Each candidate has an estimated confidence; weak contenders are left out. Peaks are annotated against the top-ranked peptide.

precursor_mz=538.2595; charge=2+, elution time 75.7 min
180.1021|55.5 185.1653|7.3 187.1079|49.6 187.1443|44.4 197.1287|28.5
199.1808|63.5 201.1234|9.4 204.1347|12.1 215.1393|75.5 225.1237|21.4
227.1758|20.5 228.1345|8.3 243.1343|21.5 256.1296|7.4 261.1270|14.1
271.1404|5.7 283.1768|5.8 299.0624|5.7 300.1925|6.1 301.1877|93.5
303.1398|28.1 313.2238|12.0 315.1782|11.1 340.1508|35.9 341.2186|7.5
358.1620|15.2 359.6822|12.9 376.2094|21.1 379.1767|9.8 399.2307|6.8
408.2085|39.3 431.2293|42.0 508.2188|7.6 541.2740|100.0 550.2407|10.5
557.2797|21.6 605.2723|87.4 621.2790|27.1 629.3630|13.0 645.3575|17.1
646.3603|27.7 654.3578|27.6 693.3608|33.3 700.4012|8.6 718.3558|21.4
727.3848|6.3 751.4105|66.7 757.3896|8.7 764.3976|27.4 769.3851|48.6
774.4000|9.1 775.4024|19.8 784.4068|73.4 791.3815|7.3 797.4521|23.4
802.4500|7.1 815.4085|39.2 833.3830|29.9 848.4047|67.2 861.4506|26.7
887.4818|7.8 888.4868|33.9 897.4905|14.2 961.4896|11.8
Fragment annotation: 379.18: y3 +GM(ox)R, 508.22: y4 +E, 605.27: y5 +P, 303.14: y5++, 718.36: y6 +L, 359.68: y6++, 833.38: y7 +D, 243.13: b2 +EI, 358.16: b3 +D, 315.18: y3-CH4SO, 541.27: y5-CH4SO, 271.14: y5-CH4SO++, 654.36: y6-CH4SO, 769.39: y7-CH4SO, 225.12: b2-H2O, 340.15: b3-H2O, 215.14: a2
Possible peptides:
1) EIDLPEGM(ox)R (prob. 0.99)
Elemental formula: C44H74N12O17S | Calculated monoisotopic mass: 1074.5016 Da | Intensity explained: 32% | Bond coverage: 5 of 8 | Protein: Protein QmcA (CT0796, Q8KE93) | Position in protein: 161-169 | Neutral mass: 1074.504 Da
Likely co-fragmented peptide: SVLESSGLPGK [z=2] - 187.11: b2, 204.13: y2, 300.19: b3, 301.19: y3, 645.36: y7, 774.40: y8, 887.48: y9

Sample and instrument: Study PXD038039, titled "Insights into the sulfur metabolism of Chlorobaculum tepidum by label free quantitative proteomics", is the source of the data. Origin (species): Chlorobaculum tepidum TLS. Sample conditions: material: whole cell lysate; time: 40 hours post incubation. Proteolytic enzyme: trypsin. Fragmented by HCD.